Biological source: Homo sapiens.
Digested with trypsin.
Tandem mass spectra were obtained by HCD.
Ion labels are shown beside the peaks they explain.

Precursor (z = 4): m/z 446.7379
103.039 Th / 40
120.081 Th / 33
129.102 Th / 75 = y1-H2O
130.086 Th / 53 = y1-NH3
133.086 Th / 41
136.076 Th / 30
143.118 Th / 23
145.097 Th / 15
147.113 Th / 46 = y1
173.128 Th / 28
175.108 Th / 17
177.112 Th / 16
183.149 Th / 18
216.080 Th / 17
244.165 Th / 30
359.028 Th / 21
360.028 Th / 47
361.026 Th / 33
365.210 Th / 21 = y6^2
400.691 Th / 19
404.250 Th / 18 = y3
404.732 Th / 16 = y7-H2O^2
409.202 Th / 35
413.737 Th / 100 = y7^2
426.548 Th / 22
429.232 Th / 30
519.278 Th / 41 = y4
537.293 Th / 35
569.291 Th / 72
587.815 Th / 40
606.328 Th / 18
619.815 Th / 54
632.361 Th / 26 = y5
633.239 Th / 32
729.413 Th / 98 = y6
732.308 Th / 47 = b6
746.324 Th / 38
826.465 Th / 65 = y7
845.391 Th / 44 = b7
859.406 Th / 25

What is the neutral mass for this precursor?
1782.922 Da, the result of (m/z minus 1.00728) times 4.

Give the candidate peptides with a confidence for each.
VC[+57.0215]RDNSILPPLDKEK
Confidence in the match: 99%

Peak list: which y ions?
y1, y3, y4, y5, y6 and y7.

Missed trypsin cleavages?
The chain stayed uncut after R3 and K13, which makes 2.

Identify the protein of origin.
Tight junction protein 1 (TJP1, Q07157), residues 1675 to 1689.

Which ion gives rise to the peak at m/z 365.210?
It is y6^2 at m/z 365.210: the last 6 residues (PLDKEK), charge 2+.